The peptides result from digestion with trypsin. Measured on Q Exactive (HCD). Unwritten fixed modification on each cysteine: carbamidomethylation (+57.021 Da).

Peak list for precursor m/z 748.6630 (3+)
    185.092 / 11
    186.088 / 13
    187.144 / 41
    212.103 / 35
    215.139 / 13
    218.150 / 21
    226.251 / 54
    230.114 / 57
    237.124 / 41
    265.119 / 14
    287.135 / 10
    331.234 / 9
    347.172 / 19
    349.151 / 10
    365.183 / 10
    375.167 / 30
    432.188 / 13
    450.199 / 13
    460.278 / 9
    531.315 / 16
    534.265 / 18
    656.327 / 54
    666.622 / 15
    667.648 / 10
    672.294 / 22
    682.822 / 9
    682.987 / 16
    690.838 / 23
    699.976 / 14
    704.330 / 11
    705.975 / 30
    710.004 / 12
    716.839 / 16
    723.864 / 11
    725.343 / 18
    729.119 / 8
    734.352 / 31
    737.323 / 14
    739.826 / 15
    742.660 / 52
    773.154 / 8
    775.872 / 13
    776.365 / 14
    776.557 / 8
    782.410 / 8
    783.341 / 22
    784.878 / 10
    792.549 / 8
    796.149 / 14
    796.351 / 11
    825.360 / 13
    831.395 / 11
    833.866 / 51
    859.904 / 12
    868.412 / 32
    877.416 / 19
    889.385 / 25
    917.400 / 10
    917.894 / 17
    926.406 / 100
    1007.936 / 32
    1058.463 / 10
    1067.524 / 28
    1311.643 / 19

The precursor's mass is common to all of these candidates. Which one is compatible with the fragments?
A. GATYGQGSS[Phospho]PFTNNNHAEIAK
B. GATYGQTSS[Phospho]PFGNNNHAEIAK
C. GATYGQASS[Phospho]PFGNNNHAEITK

GATYGQTSS[Phospho]PFGNNNHAEIAK, candidate B. b and y ions matched in the spectrum: 11 for A, 17 for B and 6 for C.

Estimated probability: 0.99
Peak assignments: {"218.150": "y2", "331.234": "y3", "460.278": "y4", "531.315": "y5", "782.410": "y7", "1067.524": "y10", "534.265": "y10(2+)", "1311.643": "y12", "656.327": "y12(2+)", "739.826": "y13(2+)", "783.341": "y14(2+)", "833.866": "y15(2+)", "926.406": "y17(2+)", "1007.936": "y18(2+)", "672.294": "y18(3+)", "1058.463": "y19(2+)", "705.975": "y19(3+)", "230.114": "b3", "450.199": "b5", "690.838": "y13-H3PO4(2+)", "734.352": "y14-H3PO4(2+)", "784.878": "y15-H3PO4(2+)", "825.360": "y15-NH3(2+)", "889.385": "y16-NH3(2+)", "877.416": "y17-H3PO4(2+)", "917.400": "y17-H2O(2+)", "917.894": "y17-NH3(2+)", "212.103": "b3-H2O", "375.167": "b4-H2O", "432.188": "b5-H2O", "742.660": "p-H2O(3+)", "186.088": "internal GQ", "237.124": "internal TY-CO", "265.119": "internal TY", "287.135": "internal GQT", "349.151": "internal YGQ"}